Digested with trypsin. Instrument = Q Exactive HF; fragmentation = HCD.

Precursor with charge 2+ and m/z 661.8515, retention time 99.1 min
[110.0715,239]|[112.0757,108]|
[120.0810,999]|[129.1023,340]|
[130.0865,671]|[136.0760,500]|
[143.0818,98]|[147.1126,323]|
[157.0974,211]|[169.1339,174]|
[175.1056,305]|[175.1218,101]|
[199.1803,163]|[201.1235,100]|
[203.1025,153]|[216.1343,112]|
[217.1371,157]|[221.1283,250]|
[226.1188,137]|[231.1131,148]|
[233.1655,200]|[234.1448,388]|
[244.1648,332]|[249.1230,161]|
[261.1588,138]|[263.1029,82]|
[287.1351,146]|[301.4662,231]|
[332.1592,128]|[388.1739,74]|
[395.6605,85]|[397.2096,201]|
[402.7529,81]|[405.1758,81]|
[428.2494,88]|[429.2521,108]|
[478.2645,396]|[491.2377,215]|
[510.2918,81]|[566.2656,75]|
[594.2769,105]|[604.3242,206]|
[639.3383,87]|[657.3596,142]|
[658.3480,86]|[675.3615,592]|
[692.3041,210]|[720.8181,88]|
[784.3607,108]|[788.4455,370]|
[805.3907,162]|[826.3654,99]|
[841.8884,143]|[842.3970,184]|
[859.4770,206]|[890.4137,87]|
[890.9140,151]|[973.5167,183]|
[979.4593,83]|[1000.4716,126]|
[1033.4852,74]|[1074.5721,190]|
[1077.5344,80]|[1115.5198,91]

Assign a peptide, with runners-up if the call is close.
FTTNAIALAMNR - 90%

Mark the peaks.
120.0810 -> imm(F); 175.1218 -> y1; 221.1283 -> a2; 231.1131 -> b2-H2O; 249.1230 -> b2; 287.1351 -> internal-TNA; 332.1592 -> b3-H2O; 491.2377 -> y4; 604.3242 -> y5; 675.3615 -> y6; 788.4455 -> y7; 859.4770 -> y8; 973.5167 -> y9; 1074.5721 -> y10

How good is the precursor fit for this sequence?
The calculated m/z equals 661.8479; accordingly, the error equals +5.4 ppm.